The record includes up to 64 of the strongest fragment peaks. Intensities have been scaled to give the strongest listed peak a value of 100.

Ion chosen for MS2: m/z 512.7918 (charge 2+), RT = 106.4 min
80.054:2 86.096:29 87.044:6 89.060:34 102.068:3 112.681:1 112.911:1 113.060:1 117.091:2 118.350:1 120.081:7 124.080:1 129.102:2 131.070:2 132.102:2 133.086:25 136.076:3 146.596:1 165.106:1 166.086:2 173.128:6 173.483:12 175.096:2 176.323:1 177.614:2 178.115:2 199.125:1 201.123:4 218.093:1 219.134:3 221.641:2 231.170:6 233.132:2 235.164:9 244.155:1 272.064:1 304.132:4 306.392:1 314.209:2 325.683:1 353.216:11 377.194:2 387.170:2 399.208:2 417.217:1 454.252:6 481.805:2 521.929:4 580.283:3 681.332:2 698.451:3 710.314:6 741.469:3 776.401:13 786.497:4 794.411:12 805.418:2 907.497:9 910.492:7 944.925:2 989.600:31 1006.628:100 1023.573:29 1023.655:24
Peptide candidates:
#1 GVM[Oxidation]LYTLLV (firm)
Molecular formula: C48H81N9O13S; Bond coverage: 6 of 8; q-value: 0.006; Protein match: Tribbles homolog 1 (TRIB1, Q96RU8); Precursor neutral mass: 1023.569 Da; Stretches of unproven order: G1-M3
Ions assigned: 86.096 is imm L/I | 129.102 is a2 | 136.076 is imm Y | 231.170 is y2 | 304.132 is b3 | 353.216 is b4-CH4SO | 399.208 is b4-H2O | 417.217 is b4 | 580.283 is b5 | 681.332 is b6 | 776.401 is b7-H2O | 794.411 is b7 | 907.497 is b8

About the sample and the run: This sample is of Homo sapiens origin. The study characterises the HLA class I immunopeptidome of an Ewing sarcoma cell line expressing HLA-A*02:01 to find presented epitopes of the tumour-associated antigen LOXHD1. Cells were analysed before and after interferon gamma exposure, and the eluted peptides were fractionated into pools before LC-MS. Keep in mind that nobody digested this sample with a protease before measuring it. Mass spectrometer used: Orbitrap Fusion.